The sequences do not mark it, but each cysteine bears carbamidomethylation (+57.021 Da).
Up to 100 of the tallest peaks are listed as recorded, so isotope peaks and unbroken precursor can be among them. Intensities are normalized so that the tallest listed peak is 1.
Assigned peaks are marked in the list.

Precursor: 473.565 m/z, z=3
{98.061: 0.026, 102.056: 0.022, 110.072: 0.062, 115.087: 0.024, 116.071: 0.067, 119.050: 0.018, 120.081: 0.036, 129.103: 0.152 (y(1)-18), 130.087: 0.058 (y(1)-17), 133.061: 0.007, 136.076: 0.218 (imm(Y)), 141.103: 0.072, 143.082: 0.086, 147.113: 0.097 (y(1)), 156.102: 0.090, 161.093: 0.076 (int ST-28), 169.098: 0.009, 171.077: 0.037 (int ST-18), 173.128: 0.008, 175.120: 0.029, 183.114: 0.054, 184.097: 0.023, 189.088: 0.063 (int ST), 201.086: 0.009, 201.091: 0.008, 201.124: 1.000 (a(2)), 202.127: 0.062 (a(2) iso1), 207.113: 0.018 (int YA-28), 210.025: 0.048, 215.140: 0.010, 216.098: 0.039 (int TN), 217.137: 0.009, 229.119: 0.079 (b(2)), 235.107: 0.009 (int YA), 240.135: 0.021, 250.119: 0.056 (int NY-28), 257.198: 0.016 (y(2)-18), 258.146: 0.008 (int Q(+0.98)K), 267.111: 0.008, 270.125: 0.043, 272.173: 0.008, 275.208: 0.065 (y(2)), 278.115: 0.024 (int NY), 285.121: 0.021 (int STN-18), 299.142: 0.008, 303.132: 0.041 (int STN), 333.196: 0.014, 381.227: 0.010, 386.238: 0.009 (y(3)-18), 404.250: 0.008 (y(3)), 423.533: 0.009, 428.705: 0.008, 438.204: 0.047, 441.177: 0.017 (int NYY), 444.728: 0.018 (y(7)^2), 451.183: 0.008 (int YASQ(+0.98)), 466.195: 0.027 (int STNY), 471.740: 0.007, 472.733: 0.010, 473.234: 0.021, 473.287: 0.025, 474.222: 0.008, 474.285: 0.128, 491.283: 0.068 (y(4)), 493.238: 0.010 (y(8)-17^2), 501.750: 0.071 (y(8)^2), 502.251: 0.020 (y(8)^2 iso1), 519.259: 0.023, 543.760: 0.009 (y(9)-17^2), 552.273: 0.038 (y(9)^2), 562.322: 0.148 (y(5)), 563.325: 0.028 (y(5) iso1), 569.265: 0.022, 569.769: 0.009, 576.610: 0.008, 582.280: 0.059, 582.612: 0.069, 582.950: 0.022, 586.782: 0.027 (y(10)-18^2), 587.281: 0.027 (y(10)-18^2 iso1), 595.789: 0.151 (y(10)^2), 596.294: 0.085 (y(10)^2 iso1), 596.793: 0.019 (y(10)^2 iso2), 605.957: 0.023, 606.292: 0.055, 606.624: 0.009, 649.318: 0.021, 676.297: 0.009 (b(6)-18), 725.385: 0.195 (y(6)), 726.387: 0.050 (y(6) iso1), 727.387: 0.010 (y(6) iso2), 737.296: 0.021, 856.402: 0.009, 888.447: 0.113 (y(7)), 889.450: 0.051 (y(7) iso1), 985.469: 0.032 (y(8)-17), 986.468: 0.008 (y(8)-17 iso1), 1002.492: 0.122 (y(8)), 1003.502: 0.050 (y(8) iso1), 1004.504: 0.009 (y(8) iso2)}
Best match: DISTNYYASQ(+0.98)KK [0.98]
Modified residues: deamidation on Q10; Intensity explained: 71%; Protein match: Endoplasmin (Hsp90b1, P08113); Observed mass: 1417.673 Da; Order not fixed by the main ion series: D1-I2

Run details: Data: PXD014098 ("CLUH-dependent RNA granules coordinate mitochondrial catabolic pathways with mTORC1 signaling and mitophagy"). The sample was sourced from Mus musculus. Recorded for this sample: material: primary hepatocytes; genotype: liver-specific Cluh knockout. The digestion used trypsin. How were the spectra acquired? On Q Exactive, using HCD.